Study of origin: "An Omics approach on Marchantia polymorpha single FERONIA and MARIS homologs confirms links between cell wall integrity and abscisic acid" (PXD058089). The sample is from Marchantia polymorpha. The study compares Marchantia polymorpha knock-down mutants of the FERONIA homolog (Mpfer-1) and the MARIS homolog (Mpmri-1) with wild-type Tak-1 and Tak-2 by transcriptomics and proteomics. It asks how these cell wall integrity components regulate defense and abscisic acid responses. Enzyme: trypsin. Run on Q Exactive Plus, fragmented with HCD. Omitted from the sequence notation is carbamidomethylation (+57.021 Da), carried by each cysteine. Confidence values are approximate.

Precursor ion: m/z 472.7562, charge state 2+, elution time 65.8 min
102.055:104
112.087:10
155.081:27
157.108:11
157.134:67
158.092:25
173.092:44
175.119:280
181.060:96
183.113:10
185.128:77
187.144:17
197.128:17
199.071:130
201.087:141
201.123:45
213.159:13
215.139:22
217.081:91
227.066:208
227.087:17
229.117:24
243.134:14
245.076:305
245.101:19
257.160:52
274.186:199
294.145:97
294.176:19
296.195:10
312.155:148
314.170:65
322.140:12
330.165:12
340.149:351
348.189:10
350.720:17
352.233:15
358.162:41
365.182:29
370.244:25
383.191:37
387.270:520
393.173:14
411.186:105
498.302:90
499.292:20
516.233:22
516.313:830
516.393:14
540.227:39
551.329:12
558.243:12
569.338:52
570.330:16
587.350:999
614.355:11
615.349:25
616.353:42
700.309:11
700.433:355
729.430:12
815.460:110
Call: EDLAELVR (0.50) / EDIAELVR (0.50)
The sequence fits with Ile and with Leu.
Ion assignments, taking the likeliest candidate: a1 102.055; imm(R-NH3) 112.087; y1-H2O 157.108; internal-LA-CO 157.134; y1-NH3 158.092; internal-AE-CO 173.092; y1 175.119; internal-LA 185.128; internal-AE 201.087; internal-DL-CO 201.123; internal-LV 213.159; internal-EL-CO 215.139; a2 217.081; b2-H2O 227.066; internal-DL 229.117; internal-EL 243.134; b2 245.076; y2-NH3 257.160; y2 274.186; y5++ 294.176; internal-LAE 314.170; a3 330.165; b3-H2O 340.149; y6++ 350.720; b3 358.162; y3-NH3 370.244; y3 387.270; b4-H2O 411.186; y4-H2O 498.302; y4 516.313; b5-H2O 540.227; b5 558.243; y5-H2O 569.338; y5 587.350; y6 700.433; y7 815.460